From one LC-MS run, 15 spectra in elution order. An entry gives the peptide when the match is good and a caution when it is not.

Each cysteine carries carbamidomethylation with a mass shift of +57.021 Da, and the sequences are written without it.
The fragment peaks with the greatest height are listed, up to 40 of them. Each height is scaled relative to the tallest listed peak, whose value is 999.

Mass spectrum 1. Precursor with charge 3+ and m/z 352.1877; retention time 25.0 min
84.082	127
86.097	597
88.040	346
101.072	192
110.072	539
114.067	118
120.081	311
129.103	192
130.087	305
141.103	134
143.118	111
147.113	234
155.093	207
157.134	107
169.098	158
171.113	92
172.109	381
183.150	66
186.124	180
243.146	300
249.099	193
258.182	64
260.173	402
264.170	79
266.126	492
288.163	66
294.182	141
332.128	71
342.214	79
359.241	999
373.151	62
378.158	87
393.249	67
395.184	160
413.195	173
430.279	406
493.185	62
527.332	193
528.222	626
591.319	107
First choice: HQFDPAVAR(+14.02) [fairly confident]
Bonds covered: 6 of 8
Peaks accounted for:
  88.040 imm. D
  101.072 imm. Q
  110.072 imm. H
  120.081 imm. F
  141.103 int PA-CO
  143.118 int AV-CO
  169.098 int PA
  171.113 int AV
  172.109 y1-NH3+
  243.146 y2-NH3+
  249.099 b2-NH3+
  260.173 y2+
  264.170 y5++
  266.126 b2+
  342.214 y3-NH3+
  359.241 y3+
  395.184 b3-H2O+
  413.195 b3+
  430.279 y4+
  527.332 y5+
  528.222 b4+

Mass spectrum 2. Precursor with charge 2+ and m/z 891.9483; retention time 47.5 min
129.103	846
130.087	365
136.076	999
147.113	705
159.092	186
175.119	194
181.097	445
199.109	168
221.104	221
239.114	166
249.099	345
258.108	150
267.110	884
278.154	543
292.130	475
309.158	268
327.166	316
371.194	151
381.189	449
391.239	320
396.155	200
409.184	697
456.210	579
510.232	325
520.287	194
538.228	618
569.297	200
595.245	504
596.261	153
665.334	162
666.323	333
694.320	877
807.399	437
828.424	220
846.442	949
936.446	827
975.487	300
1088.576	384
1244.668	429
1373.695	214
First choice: AAEHEGVIEPTQELMK with an M+1 precursor [confident]
Bonds covered: 10 of 15
Peaks accounted for:
  129.103 y1-H2O+
  130.087 y1-NH3+
  147.113 y1+
  181.097 int PT-H2O
  199.109 int PT
  239.114 int EH-CO
  249.099 int EH-H2O
  258.108 int QE
  267.110 int EH
  278.154 y2+
  309.158 int PTQ-H2O
  327.166 int PTQ
  371.194 int QEL
  381.189 a4+
  391.239 y3+
  396.155 int EHE
  409.184 b4+
  456.210 int EPTQ
  510.232 a5+
  520.287 y4+
  538.228 b5+
  569.297 int PTQEL
  595.245 b6+
  666.323 a7+
  694.320 b7+
  807.399 b8+
  828.424 y7-H2O+
  846.442 y7+
  936.446 b9+
  975.487 y8+
  1088.576 y9+
  1244.668 y11+
  1373.695 y12+

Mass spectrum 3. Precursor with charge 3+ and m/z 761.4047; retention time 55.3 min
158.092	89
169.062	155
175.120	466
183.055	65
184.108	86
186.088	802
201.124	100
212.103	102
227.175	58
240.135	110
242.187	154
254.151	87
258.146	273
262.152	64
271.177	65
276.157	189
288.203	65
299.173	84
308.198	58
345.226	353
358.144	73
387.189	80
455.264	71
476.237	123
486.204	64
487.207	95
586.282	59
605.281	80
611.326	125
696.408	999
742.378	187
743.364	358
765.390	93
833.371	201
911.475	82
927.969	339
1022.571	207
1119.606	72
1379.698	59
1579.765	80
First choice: ANIKPLDDRVVVQPMEAEEK with an M+1 precursor [fairly confident]
Bonds covered: 8 of 19
Peaks accounted for:
  158.092 a2+
  169.062 b2-NH3+
  186.088 b2+
  254.151 b5-NH3++
  258.146 y2-H2O+
  271.177 a3+
  276.157 y2+
  299.173 b3+
  358.144 int PME
  387.189 y3-H2O+
  476.237 y4+
  486.204 int QPME
  605.281 y5+
  765.390 y13++
  833.371 y7+
  927.969 y16++

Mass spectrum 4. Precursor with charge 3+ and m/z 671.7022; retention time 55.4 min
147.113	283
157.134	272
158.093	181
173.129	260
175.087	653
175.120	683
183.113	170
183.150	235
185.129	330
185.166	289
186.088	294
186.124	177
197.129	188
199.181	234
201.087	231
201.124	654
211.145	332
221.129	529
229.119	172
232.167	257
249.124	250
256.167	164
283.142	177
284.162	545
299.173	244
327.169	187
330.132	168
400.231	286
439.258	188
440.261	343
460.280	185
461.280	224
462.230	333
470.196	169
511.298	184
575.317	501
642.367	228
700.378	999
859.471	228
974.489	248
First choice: VKNAIVEGQVDGNIIASER with an M+1 precursor [fairly confident]
Bonds covered: 5 of 18
Peaks accounted for:
  158.093 y1-NH3+
  175.120 y1+
  211.145 b2-NH3+
  299.173 int NAI
  462.230 y4+
  575.317 y5+
  859.471 y8+
  974.489 y9+

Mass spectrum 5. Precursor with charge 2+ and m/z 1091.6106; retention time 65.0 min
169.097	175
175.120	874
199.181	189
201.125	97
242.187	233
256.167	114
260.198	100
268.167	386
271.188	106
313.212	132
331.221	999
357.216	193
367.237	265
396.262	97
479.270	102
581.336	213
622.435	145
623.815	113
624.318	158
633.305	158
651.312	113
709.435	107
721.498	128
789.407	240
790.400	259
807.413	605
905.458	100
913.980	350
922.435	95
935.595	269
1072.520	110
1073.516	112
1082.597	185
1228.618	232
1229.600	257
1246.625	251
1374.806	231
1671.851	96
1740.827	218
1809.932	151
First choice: LLKPAVVVDNPLDTYPDRR with an M+1 precursor [fairly confident]
Bonds covered: 8 of 18
Peaks accounted for:
  169.097 int PA
  175.120 y1+
  199.181 a2+
  242.187 int LK
  268.167 int PAV
  313.212 y2-H2O+
  331.221 y2+
  367.237 int PAVV
  396.262 int KPAV
  581.336 int PAVVVD
  622.435 b6+
  623.815 y10++
  624.318 y10++ isotope
  721.498 b7+
  789.407 y6-H2O+
  807.413 y6+
  905.458 y16-NH3++
  913.980 y16++
  922.435 y7+
  935.595 b9+
  1082.597 precursor-NH3++
  1228.618 y10-H2O+
  1229.600 y10-NH3+
  1246.625 y10+
  1374.806 b13+
  1809.932 y16-NH3+

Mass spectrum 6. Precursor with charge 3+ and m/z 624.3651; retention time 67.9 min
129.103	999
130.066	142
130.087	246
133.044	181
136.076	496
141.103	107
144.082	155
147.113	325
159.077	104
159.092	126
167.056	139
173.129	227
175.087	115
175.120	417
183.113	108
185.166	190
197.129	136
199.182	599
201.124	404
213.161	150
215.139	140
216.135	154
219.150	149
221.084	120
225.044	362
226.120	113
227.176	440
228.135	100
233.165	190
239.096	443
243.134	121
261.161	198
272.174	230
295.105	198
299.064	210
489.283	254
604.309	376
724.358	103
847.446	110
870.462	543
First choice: LLLFVGAASKPPTEEAVK with an M+1 precursor [tentative]
Peaks accounted for:
  129.103 y1-H2O+
  130.087 y1-NH3+
  147.113 y1+
  199.182 a2+
  227.176 b2+
  228.135 int VGA
  870.462 y8+

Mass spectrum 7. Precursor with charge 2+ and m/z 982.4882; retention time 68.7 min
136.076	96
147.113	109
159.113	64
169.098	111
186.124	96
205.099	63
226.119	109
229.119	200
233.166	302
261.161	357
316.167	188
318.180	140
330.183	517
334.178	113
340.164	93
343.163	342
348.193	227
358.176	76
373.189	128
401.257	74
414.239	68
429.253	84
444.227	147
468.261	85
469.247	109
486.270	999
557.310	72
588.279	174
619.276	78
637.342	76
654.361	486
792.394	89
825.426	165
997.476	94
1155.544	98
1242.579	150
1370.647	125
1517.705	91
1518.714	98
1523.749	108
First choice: IFSVFGASGTGN(+0.98)GNPAPAGNK [fairly confident]
Bonds covered: 13 of 20
Peaks accounted for:
  147.113 y1+
  169.098 int PA
  205.099 int FG
  226.119 int PAG
  233.166 a2+
  261.161 b2+
  316.167 int FSV-H2O
  318.180 y3+
  330.183 b3-H2O+
  334.178 int FSV
  340.164 int GNPA
  348.193 b3+
  429.253 b4-H2O+
  469.247 y5-NH3+
  486.270 y5+
  557.310 y6+
  654.361 y7+
  825.426 y9+
  997.476 y11+
  1155.544 y13+
  1242.579 y14+
  1370.647 y16+
  1517.705 y17+
  1518.714 y17+ isotope

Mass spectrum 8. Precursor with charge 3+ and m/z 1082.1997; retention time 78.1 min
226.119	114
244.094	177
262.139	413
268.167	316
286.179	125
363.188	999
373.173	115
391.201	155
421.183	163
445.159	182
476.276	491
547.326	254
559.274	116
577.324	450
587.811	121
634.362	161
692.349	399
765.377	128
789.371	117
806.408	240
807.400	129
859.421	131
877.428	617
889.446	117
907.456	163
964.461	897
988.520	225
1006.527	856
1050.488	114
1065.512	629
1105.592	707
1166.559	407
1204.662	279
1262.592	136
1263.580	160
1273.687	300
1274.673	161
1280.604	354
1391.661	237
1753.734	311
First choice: AKAYLSGDTVVVSVVDDDQNTTSGQDTLTDK with an M+2 precursor [confident]
Bonds covered: 18 of 30
Peaks accounted for:
  244.094 int DQ
  262.139 y2+
  268.167 int VVS-H2O
  286.179 int VVS
  363.188 y3+
  373.173 int LSGD
  445.159 int VDDD
  476.276 y4+
  547.326 b5+
  577.324 y5+
  634.362 b6+
  692.349 y6+
  806.408 b8+
  859.421 y8-H2O+
  877.428 y8+
  889.446 b9-H2O+
  907.456 b9+
  964.461 y9+
  988.520 b10-H2O+
  1006.527 b10+
  1065.512 y10+
  1105.592 b11+
  1166.559 y11+
  1204.662 b12+
  1262.592 y12-H2O+
  1263.580 y12-NH3+
  1273.687 b13-H2O+
  1274.673 b13-NH3+
  1280.604 y12+
  1753.734 y16+

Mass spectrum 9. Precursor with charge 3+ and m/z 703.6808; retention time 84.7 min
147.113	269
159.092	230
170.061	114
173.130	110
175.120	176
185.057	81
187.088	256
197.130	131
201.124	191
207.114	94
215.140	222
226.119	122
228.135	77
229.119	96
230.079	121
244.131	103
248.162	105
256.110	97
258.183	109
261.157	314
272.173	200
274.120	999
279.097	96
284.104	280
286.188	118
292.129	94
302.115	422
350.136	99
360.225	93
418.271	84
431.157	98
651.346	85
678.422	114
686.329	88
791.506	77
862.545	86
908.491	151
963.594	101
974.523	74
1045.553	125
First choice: DWEAYDIGLHGTVYQVNK with an M+1 precursor [fairly confident]
Bonds covered: 8 of 17
Peaks accounted for:
  147.113 y1+
  159.092 imm. W
  173.130 int TV-CO
  201.124 int TV
  228.135 int QV
  229.119 int DI
  244.131 y2-NH3+
  261.157 y2+
  274.120 a2+
  279.097 int YD
  284.104 b2-H2O+
  292.129 int YQ
  302.115 b2+
  350.136 int AYD
  360.225 y3+
  431.157 b3+
  651.346 y5+
  908.491 y8+
  1045.553 y9+

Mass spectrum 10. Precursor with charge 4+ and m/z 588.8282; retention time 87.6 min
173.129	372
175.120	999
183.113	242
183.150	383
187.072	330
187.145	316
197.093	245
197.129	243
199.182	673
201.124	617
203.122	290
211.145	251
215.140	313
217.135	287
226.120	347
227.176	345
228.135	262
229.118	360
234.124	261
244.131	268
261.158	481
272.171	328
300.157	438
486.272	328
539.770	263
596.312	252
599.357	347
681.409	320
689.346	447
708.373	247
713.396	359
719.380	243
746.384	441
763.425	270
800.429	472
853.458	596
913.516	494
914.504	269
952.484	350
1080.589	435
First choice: RLDTLNSLKDALLAHVAEENK with an M+2 precursor [fairly confident]
Bonds covered: 7 of 20
Peaks accounted for:
  244.131 y2-NH3+
  261.158 y2+
  300.157 int DAL
  486.272 b4+
  599.357 b5+
  689.346 y6+
  713.396 b6+
  719.380 y13++
  800.429 b7+
  913.516 b8+

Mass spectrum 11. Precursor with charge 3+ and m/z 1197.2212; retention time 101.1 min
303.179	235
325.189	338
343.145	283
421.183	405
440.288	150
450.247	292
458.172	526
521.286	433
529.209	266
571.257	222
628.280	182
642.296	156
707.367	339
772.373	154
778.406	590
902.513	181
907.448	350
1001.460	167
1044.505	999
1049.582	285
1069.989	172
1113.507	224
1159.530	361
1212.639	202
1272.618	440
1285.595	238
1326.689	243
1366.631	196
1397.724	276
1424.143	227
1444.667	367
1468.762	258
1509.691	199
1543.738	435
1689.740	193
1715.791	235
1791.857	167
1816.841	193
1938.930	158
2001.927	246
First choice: LPNMDAVDYTLESHGQTGDVGDLDHEAWAFAGR with an M+2 precursor [confident]
Bonds covered: 21 of 32
Peaks accounted for:
  303.179 y3+
  325.189 b3+
  343.145 int PNM
  450.247 y4+
  458.172 int PNMD
  521.286 y5+
  529.209 int PNMDA
  571.257 b5+
  628.280 int PNMDAV
  642.296 b6+
  707.367 y6+
  772.373 y14++
  778.406 y7+
  907.448 y8+
  1001.460 y19++
  1044.505 y9+
  1069.989 y20++
  1113.507 y21++
  1159.530 y10+
  1272.618 y11+
  1366.631 y25++
  1424.143 y26++
  1444.667 y13+
  1543.738 y14+
  1715.791 y16+
  1816.841 y17+
  2001.927 y19+

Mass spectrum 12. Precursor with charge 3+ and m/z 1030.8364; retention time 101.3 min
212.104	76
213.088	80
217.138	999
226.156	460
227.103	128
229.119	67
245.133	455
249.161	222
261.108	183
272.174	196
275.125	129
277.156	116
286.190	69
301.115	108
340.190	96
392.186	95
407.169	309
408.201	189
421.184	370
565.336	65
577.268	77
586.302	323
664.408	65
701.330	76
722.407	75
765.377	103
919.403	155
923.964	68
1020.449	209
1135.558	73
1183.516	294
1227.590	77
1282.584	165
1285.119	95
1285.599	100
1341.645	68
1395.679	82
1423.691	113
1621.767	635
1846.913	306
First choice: MIYLDNAATSYPKPEIVYTSMDTFYR with an M+1 precursor [confident]
Bonds covered: 13 of 25
Peaks accounted for:
  217.138 a2+
  226.156 int PK
  227.103 int PE
  229.119 int LD
  245.133 b2+
  249.161 int IY-CO
  277.156 int IY
  301.115 int DNA
  340.190 int PEI
  392.186 int YLD
  408.201 b3+
  565.336 int PKPEI
  586.302 y4+
  664.408 int PKPEIV
  701.330 y5+
  919.403 y7+
  923.964 y15++
  1020.449 y8+
  1183.516 y9+
  1227.590 y21++
  1282.584 y10+
  1285.119 y22++
  1341.645 y23++
  1395.679 y11+
  1621.767 y13+
  1846.913 y15+

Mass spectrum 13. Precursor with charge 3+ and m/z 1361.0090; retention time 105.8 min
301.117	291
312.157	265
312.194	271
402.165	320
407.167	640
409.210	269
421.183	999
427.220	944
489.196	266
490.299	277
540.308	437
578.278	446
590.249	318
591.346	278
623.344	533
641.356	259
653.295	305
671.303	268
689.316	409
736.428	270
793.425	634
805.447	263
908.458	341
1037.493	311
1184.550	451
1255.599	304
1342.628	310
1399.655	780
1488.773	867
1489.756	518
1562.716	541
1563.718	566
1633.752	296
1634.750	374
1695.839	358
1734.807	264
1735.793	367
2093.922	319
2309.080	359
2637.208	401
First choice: VTSTDGQPLTDITISIQTLTEETAYGSAFEDMATTNKK with an M+3 precursor [tentative]; else VTSTDGQPLTDITISIQ(+0.98)TLTEETAYGSAFEDMATTNKK with an M+2 precursor [doubtful]
The extra dalton could be deamidation or an isotope peak.
Peaks accounted for (top candidate):
  301.117 int DGQ
  312.194 int PLT
  402.165 int TDGQ
  427.220 int PLTD
  490.299 y4+
  591.346 y5+
  641.356 int PLTDIT
  671.303 b7-H2O+
  689.316 b7+
  793.425 y7+
  908.458 y8+
  1037.493 y9+
  1184.550 y10+
  1255.599 y11+
  1342.628 y12+
  1399.655 y13+
  1562.716 y14+
  1563.718 y14+ isotope
  1633.752 y15+
  1634.750 y15+ isotope
  1734.807 y16+
  2093.922 y19+

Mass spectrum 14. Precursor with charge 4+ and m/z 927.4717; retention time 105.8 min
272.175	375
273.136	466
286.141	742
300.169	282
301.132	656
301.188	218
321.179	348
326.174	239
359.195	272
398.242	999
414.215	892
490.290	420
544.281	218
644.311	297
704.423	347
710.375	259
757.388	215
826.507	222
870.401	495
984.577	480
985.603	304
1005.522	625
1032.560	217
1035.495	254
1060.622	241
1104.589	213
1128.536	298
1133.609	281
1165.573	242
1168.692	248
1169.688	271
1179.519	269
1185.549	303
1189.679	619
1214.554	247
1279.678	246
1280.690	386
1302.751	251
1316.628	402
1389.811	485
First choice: YLNIHYM(+15.99)DYVEALGALGPGTEYIVPTMYQPIR with an M+3 precursor [doubtful]
Peaks accounted for:
  321.179 b5++
  544.281 y9-NH3++
  1005.522 y8+
  1104.589 y9+

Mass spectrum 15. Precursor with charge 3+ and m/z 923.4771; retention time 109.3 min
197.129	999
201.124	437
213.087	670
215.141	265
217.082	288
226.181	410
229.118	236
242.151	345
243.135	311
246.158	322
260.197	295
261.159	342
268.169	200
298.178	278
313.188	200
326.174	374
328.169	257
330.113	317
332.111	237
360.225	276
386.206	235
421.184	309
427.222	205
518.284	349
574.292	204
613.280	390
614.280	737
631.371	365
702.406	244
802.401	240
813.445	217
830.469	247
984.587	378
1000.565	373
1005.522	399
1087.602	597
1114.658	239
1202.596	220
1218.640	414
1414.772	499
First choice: VSPDITFLDMTMPVMSGIQALEEIK with an M+3 precursor [fairly confident]
Bonds covered: 9 of 24
Peaks accounted for:
  260.197 y2+
  313.188 int IQA
  326.174 int PDI
  328.169 int MPV
  386.206 int SGIQ
  427.222 int PDIT
  518.284 y4+
  574.292 int PDITF
  631.371 y5+
  702.406 y6+
  813.445 y7-NH3+
  830.469 y7+
  1000.565 y9+
  1087.602 y10+
  1202.596 b11-H2O+
  1218.640 y11+
  1414.772 y13+

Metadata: The study's record names Candidatus Kuenenia stuttgartensis and Candidatus Brocadia sapporoensis. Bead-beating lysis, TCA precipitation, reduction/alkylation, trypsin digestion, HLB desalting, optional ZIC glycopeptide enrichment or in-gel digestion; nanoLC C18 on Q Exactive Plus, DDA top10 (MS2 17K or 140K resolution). Conditions of this sample: material: enrichment culture biomass. Digested with trypsin. Fragmentation mode: HCD.